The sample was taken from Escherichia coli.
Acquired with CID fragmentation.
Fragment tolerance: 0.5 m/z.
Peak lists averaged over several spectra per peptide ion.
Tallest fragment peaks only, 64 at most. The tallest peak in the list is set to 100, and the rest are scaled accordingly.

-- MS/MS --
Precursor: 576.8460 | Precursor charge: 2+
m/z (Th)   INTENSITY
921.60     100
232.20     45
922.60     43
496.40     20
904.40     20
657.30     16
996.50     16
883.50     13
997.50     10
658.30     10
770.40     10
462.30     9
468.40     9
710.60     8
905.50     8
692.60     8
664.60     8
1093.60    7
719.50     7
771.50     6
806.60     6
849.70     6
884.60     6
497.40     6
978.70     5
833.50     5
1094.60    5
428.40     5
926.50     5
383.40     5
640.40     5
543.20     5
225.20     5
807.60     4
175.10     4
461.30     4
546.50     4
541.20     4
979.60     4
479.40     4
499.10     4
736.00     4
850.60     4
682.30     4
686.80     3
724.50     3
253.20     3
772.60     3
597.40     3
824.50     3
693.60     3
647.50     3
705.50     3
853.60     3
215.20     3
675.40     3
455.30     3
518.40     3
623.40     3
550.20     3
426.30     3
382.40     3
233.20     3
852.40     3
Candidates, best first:
#1 RIILPVNDGR, 99%
Modifications: none
Elemental formula: C50H89N17O14
Share of listed intensity explained: 64%
Cleavages seen: 8 of 9
From protein: Quinoprotein glucose dehydrogenase (gcd, P15877)
Residues: 289-298
Organism: Escherichia coli
Order not shown by the fragments: P5-V6
Matched peaks: y1 (175.10) | y2-NH3 (215.20) | y2 (232.20) | b2-NH3 (253.20) | b3 (383.40) | y4 (461.30) | a4 (468.40) | b4-NH3 (479.40) | b4 (496.40) | b4 M+1 (497.40) | y6-NH3 (640.40) | y6 (657.30) | b6-NH3 (675.40) | b6 (692.60) | b6 M+1 (693.60) | y7 (770.40) | b7 (806.60) | b7 M+1 (807.60) | y8 (883.50) | y8 M+1 (884.60) | b8 (921.60) | b8 M+1 (922.60) | y9 (996.50) | y9 M+1 (997.50)